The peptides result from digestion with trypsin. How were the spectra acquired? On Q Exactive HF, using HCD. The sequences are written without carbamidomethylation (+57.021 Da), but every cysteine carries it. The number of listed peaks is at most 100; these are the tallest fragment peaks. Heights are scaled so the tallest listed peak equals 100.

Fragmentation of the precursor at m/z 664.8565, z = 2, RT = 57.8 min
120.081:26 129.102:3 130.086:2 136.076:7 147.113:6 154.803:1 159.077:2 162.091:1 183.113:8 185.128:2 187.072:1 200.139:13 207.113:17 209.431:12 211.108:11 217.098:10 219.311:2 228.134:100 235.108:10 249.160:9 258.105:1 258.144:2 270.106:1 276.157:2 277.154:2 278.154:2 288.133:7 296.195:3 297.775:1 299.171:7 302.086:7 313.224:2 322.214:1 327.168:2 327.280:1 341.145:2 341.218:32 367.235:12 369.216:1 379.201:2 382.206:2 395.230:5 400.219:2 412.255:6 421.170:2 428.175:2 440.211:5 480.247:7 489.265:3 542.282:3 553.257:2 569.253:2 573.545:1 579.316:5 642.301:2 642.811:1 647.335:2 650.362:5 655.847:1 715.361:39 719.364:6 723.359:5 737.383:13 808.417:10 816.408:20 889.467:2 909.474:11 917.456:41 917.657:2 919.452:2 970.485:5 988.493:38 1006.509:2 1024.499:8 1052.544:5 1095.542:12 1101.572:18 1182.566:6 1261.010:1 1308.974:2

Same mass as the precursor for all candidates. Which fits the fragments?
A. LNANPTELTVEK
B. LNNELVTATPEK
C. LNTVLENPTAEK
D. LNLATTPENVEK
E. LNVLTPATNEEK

(D)

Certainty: 0.99
Marked peaks:
| m/z | ion |
|---|---|
| 129.102 | y1-H2O |
| 130.086 | y1-NH3 |
| 147.113 | y1 |
| 185.128 | int. LA |
| 200.139 | a2 |
| 211.108 | b2-NH3 |
| 228.134 | b2 |
| 258.144 | y2-H2O |
| 276.157 | y2 |
| 299.171 | int. NLA |
| 313.224 | a3 |
| 341.145 | int. PEN |
| 341.218 | b3 |
| 395.230 | b4-NH3 |
| 400.219 | int. NLAT |
| 412.255 | b4 |
| 440.211 | int. PENV |
| 489.265 | y4 |
| 542.282 | y10-H2O++ |
| 569.253 | int. PENVE |
| 655.847 | precursor-H2O++ |
| 715.361 | y6 |
| 816.408 | y7 |
| 917.456 | y8 |
| 970.485 | y9-H2O |
| 988.493 | y9 |
| 1101.572 | y10 |